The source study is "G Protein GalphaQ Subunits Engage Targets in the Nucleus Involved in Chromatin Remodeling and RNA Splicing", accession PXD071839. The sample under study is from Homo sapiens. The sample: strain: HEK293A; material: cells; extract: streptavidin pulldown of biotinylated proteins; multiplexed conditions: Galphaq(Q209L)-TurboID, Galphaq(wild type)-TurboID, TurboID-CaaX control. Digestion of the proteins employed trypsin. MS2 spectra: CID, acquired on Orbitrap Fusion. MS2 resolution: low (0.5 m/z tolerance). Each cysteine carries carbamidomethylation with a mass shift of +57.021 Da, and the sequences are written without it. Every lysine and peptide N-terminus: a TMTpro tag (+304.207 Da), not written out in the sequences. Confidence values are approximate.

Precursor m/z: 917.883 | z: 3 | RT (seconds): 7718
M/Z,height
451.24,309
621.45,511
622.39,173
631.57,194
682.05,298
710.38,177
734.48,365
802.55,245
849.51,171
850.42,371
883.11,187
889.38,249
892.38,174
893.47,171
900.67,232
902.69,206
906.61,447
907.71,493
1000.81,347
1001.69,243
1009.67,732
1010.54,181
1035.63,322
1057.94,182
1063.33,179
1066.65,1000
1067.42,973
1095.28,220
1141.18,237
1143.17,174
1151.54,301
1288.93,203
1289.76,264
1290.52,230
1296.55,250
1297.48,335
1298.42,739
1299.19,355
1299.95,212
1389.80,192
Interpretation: LKGP(ox)QITGPSLEGDLGLK
Confidence in the match: 65%
Not ruled out: none of these, 35%
Annotation: y1 (451.24) | y3 (621.45) | y3 iso1 (622.39) | b6²⁺ (631.57) | b7²⁺ (682.05) | b8²⁺ (710.38) | y4 (734.48) | y13²⁺ or b10²⁺ (802.55) | y5 (849.51) | y6 (906.61) | b3 (907.71) | b14-H2O²⁺ (1000.81) | b14²⁺ (1009.67) | y7 (1035.63) | b17²⁺ (1151.54) | y11 (1389.80)